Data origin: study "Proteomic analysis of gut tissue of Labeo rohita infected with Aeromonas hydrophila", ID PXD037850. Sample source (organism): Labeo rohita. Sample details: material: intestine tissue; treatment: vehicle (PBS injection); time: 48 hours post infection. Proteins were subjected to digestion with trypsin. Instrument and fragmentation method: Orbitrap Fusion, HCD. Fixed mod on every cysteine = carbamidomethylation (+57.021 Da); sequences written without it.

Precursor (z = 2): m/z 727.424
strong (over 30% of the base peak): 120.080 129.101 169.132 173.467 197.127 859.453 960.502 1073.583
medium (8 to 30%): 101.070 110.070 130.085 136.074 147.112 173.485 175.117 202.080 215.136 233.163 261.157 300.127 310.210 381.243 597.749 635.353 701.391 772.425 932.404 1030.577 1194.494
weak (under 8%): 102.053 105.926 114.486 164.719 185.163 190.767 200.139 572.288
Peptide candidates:
1) IAPVLTSAAQVVER (confidence 0.99)
Modified residues: none
Calculated mass: 1452.8300 Da
Intensity explained: 34%
Cleavages seen: 7 of 13
Measured neutral mass: 1452.833 Da
Stretches of unproven order: I1-A2, P3-V4, A9-E13
Assigned peaks: 101.070 Imm-Q | 102.053 Imm-E | 175.117 y1 | 310.210 PVL internal | 381.243 b4 | 635.353 y12(2+) | 701.391 y6 | 772.425 y7 | 859.453 y8 | 960.502 y9 | 1073.583 y10